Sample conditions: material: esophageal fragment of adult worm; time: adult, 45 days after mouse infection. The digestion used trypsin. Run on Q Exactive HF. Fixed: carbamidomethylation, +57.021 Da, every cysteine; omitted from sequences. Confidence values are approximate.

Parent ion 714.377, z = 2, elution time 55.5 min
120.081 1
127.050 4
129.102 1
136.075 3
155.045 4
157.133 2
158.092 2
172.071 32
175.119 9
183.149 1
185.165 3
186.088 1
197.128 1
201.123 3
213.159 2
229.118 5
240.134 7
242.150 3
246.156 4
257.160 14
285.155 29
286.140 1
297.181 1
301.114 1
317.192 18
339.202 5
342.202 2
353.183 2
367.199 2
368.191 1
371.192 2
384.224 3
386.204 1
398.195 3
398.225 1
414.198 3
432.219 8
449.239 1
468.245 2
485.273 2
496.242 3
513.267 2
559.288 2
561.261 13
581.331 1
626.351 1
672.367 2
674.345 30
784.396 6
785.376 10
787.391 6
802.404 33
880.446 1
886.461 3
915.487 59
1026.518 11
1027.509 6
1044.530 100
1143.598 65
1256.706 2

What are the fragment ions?
  175.12 y1
  246.16 y2
  317.19 y3
  432.22 y4
  561.26 y5
  674.35 y6
  802.40 y7
  915.49 y8
  1044.53 y9
  1143.60 y10
  172.07 b2
  285.16 b3
  384.22 b4
  513.27 b5
  626.35 b6
  158.09 y1-NH3
  784.40 y7-H2O
  785.38 y7-NH3
  449.24 y8-H2O++
  1026.52 y9-H2O
  1027.51 y9-NH3
  155.05 b2-NH3
  367.20 b4-NH3
  496.24 b5-NH3
  257.16 a3
  485.27 a5
  185.17 int. IV-CO
  201.12 int. VE-CO
  213.16 int. IV
  229.12 int. VE
  242.15 int. LQ
  342.20 int. IVE
  353.18 int. ELQ-H2O
  371.19 int. ELQ

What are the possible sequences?
GNIVELQLEDAAR [0.99]

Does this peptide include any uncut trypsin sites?
No missed sites.

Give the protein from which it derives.
non-specific serine/threonine protein kinase (A0A5K4ELN3), residues 1018 to 1030; the same sequence is also encoded elsewhere (other genes: 1).

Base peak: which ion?
Assignment for m/z 1044.530: y9, i.e. the last 9 residues (ELQLEDAAR), charge 1+.

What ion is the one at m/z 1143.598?
What appears at m/z 1143.598 is y10, namely the last 10 residues (VELQLEDAAR), charge 1+.